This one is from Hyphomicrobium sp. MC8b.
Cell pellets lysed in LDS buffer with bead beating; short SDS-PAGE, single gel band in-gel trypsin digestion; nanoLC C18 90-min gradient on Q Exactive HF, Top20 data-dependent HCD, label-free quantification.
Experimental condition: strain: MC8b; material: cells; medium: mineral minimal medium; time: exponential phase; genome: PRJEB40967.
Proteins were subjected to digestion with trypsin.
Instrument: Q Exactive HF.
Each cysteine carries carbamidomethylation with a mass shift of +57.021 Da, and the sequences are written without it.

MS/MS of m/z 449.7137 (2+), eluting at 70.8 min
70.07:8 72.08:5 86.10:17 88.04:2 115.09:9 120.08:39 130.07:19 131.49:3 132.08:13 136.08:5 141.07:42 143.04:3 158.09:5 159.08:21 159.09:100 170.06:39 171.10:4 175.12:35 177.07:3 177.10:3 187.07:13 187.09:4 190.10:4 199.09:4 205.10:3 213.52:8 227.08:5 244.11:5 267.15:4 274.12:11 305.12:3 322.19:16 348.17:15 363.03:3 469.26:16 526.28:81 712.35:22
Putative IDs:
1) ADWGFFR	secure
Chemical formula: C44H55N11O10 | Matched intensity: 64% | Backbone bonds with an ion: 5 of 6 | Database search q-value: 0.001
Fragment assignments: {"88.04": "immonium D", "120.08": "immonium F", "158.09": "y1-NH3", "159.08": "a2", "159.09": "immonium W", "175.12": "y1", "177.10": "int. GF-CO", "187.07": "b2", "205.10": "int. GF", "244.11": "int. WG", "322.19": "y2", "348.17": "y5-NH3²⁺", "469.26": "y3", "526.28": "y4", "712.35": "y5"}